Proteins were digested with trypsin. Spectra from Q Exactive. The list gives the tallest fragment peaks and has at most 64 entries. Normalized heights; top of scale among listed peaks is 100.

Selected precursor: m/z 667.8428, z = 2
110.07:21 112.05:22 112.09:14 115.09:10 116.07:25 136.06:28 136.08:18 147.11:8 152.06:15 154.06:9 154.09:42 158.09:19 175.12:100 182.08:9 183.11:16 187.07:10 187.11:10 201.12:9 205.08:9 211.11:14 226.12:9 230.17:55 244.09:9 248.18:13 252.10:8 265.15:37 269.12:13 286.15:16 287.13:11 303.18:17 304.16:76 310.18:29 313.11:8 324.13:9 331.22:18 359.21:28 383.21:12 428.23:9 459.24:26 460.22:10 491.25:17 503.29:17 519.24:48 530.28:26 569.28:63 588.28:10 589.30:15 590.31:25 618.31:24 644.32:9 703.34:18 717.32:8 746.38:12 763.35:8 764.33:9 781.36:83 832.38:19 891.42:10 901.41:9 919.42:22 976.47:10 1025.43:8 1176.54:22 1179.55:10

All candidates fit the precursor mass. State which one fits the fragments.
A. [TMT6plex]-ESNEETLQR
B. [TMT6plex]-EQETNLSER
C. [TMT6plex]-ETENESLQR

[TMT6plex]-ETENESLQR, candidate C. Matched fragment ions of the b and y series: 5 for A, 5 for B and 10 for C.

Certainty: 99%
Peak identities:
175.12  y1+
303.18  y2+
503.29  y4+
746.38  y6+
976.47  y8+
359.21  b1+
589.30  b3+
703.34  b4+
832.38  b5+
919.42  b6+
158.09  y1-NH3+
286.15  y2-NH3+
901.41  b6-H2O+
331.22  a1+
891.42  a6+
112.09  imm(R-NH3)
230.17  cleaved tag